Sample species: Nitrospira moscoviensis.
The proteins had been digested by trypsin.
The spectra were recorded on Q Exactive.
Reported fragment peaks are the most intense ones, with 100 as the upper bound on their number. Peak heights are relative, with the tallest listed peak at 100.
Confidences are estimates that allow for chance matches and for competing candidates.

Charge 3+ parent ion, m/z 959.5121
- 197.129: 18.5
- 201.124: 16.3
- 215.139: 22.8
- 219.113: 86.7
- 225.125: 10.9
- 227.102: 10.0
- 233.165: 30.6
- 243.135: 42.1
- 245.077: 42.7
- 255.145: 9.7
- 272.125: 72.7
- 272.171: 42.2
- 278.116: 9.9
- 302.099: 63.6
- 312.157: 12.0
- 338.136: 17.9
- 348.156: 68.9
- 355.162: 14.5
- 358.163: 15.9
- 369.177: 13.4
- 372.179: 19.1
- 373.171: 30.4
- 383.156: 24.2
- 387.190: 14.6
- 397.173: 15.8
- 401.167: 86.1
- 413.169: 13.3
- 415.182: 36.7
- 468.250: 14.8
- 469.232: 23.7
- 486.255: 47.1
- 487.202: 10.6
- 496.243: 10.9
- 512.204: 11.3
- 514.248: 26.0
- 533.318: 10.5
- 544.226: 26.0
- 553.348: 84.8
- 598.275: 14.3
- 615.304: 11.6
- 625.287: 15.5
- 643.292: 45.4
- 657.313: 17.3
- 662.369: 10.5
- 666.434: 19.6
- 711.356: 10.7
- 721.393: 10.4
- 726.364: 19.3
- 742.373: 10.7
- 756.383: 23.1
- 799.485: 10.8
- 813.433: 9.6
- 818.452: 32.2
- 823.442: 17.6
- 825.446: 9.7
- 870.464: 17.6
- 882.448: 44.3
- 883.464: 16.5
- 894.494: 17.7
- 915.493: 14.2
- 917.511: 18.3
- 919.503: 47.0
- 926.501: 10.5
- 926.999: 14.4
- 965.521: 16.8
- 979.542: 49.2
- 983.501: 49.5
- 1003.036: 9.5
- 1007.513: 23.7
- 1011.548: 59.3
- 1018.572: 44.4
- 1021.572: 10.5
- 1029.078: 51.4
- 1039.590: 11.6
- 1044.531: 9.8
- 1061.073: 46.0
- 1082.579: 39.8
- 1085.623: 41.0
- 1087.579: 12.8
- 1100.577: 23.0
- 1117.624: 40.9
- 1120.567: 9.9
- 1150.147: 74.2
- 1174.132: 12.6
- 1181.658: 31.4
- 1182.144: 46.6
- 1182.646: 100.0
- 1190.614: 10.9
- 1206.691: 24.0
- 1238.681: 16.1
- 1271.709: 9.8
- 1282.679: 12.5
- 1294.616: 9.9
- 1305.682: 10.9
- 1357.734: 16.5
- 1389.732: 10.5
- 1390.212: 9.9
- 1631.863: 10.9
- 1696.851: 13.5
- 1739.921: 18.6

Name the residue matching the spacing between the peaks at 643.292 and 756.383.
The difference is 113.091, which corresponds to leucine or isoleucine (L/I), residue mass 113.084.

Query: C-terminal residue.
Lysine [K].

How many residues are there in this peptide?
Its length is 26 residues.

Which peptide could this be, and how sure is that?
1) VGDEIEIVGLRPTQSTVVTGVEM[Oxidation]FRK: 0.99

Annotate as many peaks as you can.
b3+ 272.125 | internal-GDE 302.099 | internal-DEI 358.163 | internal-EIE 372.179 | a4+ 373.171 | b4-H2O+ 383.156 | internal-TGVE 387.190 | b4+ 401.167 | internal-GDEI 415.182 | a5+ 486.255 | internal-DEIE 487.202 | b5-H2O+ 496.243 | b5+ 514.248 | y4-CH4SO+ 533.318 | a6+ 615.304 | b6-H2O+ 625.287 | b6+ 643.292 | y5+ 726.364 | b7+ 756.383 | y7-CH4SO+ 818.452 | y7+ 882.448 | y16-CH4SO++ 894.494 | y8-CH4SO+ 919.503 | y16++ 926.501 | y16++ M+1 926.999 | y18-CH4SO++ 979.542 | y8+ 983.501 | y18-NH3++ 1003.036 | y18++ 1011.548 | y9-CH4SO+ 1018.572 | y19-CH4SO++ 1029.078 | y19++ 1061.073 | y9+ 1082.579 | y20-CH4SO++ 1085.623 | y20++ 1117.624 | y21-CH4SO++ 1150.147 | b11+ 1181.658 | y21++ 1182.144 | y21++ M+1 1182.646 | y22-CH4SO++ 1206.691 | y22++ 1238.681 | y11+ 1282.679

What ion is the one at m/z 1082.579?
m/z 1082.579 represents y9+, namely the last 9 residues (VTGVEMFRK), charge 1+.

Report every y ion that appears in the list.
y5, y7, y8, y9, y11, y16, y18, y19, y20, y21 and y22.